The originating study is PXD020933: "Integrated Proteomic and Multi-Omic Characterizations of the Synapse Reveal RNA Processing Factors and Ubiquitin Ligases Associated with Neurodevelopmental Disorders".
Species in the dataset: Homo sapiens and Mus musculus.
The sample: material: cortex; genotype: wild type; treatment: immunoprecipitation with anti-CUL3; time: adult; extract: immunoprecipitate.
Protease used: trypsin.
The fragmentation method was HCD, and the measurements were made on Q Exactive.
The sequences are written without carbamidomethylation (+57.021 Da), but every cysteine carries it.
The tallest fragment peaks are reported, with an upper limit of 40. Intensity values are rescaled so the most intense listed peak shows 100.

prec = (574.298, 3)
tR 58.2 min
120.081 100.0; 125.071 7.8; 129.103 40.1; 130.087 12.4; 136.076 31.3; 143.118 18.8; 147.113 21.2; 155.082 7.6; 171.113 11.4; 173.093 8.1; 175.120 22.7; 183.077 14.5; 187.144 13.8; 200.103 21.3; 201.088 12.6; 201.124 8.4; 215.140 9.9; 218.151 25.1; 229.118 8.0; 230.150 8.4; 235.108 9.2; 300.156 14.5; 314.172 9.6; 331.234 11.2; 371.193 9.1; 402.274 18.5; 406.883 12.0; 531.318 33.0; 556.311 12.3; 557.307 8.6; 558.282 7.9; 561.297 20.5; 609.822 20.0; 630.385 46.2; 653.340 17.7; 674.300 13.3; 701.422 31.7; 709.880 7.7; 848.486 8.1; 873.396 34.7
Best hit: AQTKEQ[Deamidated]ADFAVEALAK, 0.90
Modifications: deamidation on Q6; Chemical formula: C75H121N19O27; Bond coverage: 9 of 15; Observed mass: 1719.872 Da
Peak annotations:
- immonium F, 120.08
- y1-H2O, 129.10
- y1-NH3, 130.09
- internal AV-CO, 143.12
- y1, 147.11
- internal AV, 171.11
- internal Q[Deamidated]A-CO, 173.09
- b2-NH3, 183.08
- b2, 200.10
- internal Q[Deamidated]A, 201.09
- y2-NH3, 201.12
- y2, 218.15
- internal VE, 229.12
- internal TK, 230.15
- internal AVE, 300.16
- internal EAL, 314.17
- y3, 331.23
- internal AVEA, 371.19
- y4, 402.27
- y5, 531.32
- y6, 630.39
- y7, 701.42
- y8, 848.49
- b8, 873.40